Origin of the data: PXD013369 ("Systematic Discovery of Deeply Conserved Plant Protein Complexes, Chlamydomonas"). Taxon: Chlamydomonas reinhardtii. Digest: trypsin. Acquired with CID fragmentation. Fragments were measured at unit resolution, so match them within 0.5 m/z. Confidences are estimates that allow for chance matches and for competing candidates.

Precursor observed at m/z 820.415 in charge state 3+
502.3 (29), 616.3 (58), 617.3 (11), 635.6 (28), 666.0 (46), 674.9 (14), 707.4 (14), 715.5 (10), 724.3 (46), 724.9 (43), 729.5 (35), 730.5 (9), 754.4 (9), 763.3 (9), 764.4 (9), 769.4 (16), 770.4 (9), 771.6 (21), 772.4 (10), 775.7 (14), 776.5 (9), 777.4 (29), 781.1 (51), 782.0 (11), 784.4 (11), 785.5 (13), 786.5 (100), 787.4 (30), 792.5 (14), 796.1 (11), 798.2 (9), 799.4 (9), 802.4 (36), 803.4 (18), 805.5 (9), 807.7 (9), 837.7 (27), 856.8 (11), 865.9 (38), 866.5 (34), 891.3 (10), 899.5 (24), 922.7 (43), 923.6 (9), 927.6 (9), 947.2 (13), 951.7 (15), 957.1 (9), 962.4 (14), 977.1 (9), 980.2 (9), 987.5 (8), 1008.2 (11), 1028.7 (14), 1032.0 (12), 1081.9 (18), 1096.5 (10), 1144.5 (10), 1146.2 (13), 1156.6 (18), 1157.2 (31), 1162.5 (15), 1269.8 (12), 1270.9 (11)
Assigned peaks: 502.3 = y4 | 616.3 = y5 +N | 729.5 = y6 +L | 786.5 = y7 +G | 899.5 = y8 +L | 987.5 = y18++ | 891.3 = b7 | 962.4 = b8 +A | 1162.5 = b10 +SI | 674.9 = b12++ +SV | 724.3 = b13++ +V | 781.1 = b14++ +L | 837.7 = b15++ +L | 865.9 = b16++ +G | 922.7 = b17++ +L | 769.4 = y7-NH3 | 666.0 = b12-H2O++ | 715.5 = b13-H2O++ | 617.3 = y5 isotope | 730.5 = y6 isotope | 770.4 = y7-NH3 isotope | 787.4 = y7 isotope
Best hit: QDEIC[+57.0215]NMASISVVLLGLNPETR
Certainty: very likely, 90%
Modifications: carbamidomethylation on C5
Intensity explained: 51%
Bond coverage: 11 of 21
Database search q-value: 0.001